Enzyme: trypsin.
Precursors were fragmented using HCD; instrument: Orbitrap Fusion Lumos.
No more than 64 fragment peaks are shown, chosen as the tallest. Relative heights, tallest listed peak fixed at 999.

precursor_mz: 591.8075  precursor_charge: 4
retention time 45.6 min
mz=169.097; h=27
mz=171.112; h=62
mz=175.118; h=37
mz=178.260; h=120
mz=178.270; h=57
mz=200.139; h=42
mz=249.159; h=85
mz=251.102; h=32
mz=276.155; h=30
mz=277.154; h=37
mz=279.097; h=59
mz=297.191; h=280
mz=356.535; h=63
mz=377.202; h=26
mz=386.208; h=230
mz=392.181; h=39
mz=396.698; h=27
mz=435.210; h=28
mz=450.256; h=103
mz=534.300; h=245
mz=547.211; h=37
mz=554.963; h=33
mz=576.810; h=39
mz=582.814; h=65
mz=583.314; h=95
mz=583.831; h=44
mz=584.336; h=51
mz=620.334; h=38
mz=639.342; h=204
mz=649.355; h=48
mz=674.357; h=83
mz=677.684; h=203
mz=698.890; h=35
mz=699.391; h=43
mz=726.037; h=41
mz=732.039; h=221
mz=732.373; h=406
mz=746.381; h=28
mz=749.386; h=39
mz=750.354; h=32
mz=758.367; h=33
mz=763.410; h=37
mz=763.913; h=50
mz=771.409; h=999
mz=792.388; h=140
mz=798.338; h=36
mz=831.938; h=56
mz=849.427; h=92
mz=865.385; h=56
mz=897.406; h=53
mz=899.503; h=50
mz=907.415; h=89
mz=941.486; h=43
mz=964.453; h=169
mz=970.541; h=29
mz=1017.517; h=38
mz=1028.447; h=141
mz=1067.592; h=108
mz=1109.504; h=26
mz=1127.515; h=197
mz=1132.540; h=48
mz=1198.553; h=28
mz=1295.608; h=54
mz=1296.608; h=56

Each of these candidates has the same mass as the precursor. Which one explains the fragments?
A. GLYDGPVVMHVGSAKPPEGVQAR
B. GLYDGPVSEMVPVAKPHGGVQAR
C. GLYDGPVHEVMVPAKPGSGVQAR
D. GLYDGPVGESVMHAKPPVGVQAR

Which one? C, GLYDGPVHEVMVPAKPGSGVQAR. Matching the b and y ions to the spectrum gives 8 for A, 8 for B, 22 for C and 8 for D.

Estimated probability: 99%
Marked peaks: 169.097 [internal PA], 171.112 [b2], 175.118 [y1], 200.139 [internal AK], 249.159 [internal LY-CO], 251.102 [internal YD-CO], 277.154 [internal LY], 279.097 [internal YD], 297.191 [internal PAK], 356.535 [y11+++], 377.202 [y8-H2O++], 386.208 [y8++], 392.181 [internal LYD], 450.256 [y9++], 534.300 [y11++], 554.963 [y16+++], 583.831 [y12++], 584.336 [y12++ isotope], 620.334 [y18+++], 639.342 [y19+++], 649.355 [y13++], 674.357 [y7], 677.684 [y20+++], 698.890 [y14++], 699.391 [y14++ isotope], 732.039 [y21+++], 732.373 [y21+++ isotope], 763.410 [y15++], 763.913 [y15++ isotope], 771.409 [y8], 831.938 [y16++], 899.503 [y9], 970.541 [y10], 1067.592 [y11], 1198.553 [b11]